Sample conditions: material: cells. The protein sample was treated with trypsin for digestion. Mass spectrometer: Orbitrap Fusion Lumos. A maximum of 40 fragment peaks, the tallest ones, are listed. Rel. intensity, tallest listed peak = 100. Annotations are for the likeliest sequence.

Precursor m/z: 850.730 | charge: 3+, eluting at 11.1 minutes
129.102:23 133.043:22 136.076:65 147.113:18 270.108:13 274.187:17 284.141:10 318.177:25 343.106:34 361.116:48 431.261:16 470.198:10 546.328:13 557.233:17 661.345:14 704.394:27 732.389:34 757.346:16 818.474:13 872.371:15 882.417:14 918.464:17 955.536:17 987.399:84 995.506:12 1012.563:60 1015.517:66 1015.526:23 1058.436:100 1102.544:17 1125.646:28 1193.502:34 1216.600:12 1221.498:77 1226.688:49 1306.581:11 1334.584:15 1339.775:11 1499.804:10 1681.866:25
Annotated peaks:
147.113  y1 +K
546.328  y5
661.345  y6 +D
732.389  y7 +A
918.464  y8 +W
1015.517  y9 +P
1102.544  y10 +S
1216.600  y11 +N
757.346  b6
872.371  b7 +D
987.399  b8 +D
1058.436  b9 +A
1221.498  b10 +Y
1334.584  b11 +L
129.102  y1-H2O
1193.502  a10
1306.581  a11
284.141  internal PW
136.076  imm(Y)
Likeliest peptide: RLEENDDDAYLNSPWADNTALK
Estimated probability: 99%
Mods: none
Calculated monoisotopic mass: 2549.1670 Da
Bond coverage: 13 of 21
Order not fixed by the main ion series: R1-D6, N18-L21